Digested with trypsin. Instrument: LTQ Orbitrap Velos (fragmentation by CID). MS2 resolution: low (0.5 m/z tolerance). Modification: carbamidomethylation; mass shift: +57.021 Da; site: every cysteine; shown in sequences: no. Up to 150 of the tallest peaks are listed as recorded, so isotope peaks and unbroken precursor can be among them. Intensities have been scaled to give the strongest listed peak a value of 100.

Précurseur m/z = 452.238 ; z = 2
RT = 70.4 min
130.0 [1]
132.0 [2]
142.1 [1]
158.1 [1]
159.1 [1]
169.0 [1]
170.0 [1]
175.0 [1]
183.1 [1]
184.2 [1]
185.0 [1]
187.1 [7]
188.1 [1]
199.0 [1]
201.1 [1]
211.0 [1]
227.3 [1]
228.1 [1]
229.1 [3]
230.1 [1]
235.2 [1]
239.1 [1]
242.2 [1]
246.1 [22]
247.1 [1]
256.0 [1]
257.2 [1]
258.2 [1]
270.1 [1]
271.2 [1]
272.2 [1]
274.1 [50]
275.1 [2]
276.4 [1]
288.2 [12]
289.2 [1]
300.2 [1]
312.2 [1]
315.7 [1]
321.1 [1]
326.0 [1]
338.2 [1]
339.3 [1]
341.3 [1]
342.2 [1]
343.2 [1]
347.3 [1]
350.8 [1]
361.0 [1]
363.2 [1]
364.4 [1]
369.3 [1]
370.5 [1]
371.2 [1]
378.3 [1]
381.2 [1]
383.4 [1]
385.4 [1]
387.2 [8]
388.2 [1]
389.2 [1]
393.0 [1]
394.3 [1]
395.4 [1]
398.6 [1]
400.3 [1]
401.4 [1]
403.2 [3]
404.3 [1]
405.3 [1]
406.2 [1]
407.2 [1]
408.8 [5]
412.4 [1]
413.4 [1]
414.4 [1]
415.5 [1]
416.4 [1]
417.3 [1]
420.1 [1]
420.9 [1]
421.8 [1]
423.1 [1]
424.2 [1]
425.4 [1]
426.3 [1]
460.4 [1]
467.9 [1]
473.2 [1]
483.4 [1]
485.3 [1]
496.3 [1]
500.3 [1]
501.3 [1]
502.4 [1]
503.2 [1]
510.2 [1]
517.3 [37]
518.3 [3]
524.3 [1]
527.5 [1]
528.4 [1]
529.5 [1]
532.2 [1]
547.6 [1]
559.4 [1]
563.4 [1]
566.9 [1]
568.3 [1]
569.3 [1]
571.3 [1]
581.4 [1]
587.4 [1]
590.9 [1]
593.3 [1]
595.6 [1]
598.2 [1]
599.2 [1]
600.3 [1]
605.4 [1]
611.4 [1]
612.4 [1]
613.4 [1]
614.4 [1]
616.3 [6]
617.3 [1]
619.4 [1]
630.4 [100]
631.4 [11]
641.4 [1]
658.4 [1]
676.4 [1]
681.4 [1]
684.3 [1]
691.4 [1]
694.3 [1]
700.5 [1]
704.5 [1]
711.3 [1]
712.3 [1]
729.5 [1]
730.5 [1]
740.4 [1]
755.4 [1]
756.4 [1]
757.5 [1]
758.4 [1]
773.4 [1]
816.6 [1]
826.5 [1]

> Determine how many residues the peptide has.
7 residues.

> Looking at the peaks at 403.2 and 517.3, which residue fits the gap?
Difference 114.1, in line with asparagine (N) (residue mass 114.0).

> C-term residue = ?
R, that is, arginine.

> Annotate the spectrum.
246.1 a2, 274.1 b2, 288.2 y2, 387.2 b3, 388.2 b3 M+1, 403.2 y3, 404.3 y3 M+1, 408.8 y6 2+, 517.3 y4, 518.3 y4 M+1, 616.3 b5, 617.3 b5 M+1, 630.4 y5, 631.4 y5 M+1

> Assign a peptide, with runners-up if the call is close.
SWINDLR (very strong, 99%)